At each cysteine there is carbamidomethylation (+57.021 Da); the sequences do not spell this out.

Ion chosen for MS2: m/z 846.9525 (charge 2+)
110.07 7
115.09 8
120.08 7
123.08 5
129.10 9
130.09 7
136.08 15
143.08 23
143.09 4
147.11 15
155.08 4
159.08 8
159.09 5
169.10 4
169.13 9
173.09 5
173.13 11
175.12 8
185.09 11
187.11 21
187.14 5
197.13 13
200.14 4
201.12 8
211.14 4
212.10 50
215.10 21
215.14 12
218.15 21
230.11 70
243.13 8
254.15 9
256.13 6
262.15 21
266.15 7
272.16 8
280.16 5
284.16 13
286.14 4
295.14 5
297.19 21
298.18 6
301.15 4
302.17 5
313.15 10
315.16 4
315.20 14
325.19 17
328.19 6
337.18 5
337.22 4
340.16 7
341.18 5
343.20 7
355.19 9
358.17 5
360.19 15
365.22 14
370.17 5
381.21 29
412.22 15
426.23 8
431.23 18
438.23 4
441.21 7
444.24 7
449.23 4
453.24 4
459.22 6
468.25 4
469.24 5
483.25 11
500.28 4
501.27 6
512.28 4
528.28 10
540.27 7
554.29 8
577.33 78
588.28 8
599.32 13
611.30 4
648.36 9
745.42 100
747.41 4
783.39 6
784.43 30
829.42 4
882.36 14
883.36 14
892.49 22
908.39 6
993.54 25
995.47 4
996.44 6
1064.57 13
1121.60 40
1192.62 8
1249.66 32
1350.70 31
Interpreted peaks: {"147.11": "y1 +K", "218.15": "y2 +A", "381.21": "y3 +Y", "577.33": "y5 +PV", "648.36": "y6 +A", "745.42": "y7 +P", "892.49": "y8 +F", "993.54": "y9 +T", "1064.57": "y10 +A", "1121.60": "y11 +G", "1249.66": "y13 +GA", "1350.70": "y14 +T", "143.08": "b2 +AA", "230.11": "b3 +S", "343.20": "b4 +L", "444.24": "b5 +T", "501.27": "b6 +G", "129.10": "y1-H2O", "130.09": "y1-NH3", "200.14": "y2-H2O", "201.12": "y2-NH3", "212.10": "b3-H2O", "325.19": "b4-H2O", "426.23": "b5-H2O", "483.25": "b6-H2O", "554.29": "b7-H2O", "783.39": "b10-H2O", "115.09": "a2", "315.20": "a4", "155.08": "internal-AT-H2O", "159.08": "internal-AS", "169.10": "internal-PA", "169.13": "internal-PV-CO", "173.09": "internal-AT", "187.14": "internal-LT-CO", "197.13": "internal-PV", "215.14": "internal-LT", "254.15": "internal-ASL-H2O", "266.15": "internal-PAP", "272.16": "internal-ASL", "284.16": "internal-SLT-H2O", "301.15": "internal-AGAT", "302.17": "internal-SLT", "360.19": "internal-PVY", "365.22": "internal-PAPV", "431.23": "internal-APVY", "528.28": "internal-PAPVY", "599.32": "internal-PAPVYA", "120.08": "immonium F", "136.08": "immonium Y"}
Plausible peptides:
  AASLTGAGATFPAPVYAK - 99%
Mods: none; Elemental formula: C78H121N19O23; Calculated monoisotopic mass: 1691.8883 Da; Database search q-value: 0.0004; Neutral mass: 1691.890 Da

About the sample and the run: Cleavage enzyme: trypsin. Spectra from Q Exactive, fragmentation method HCD.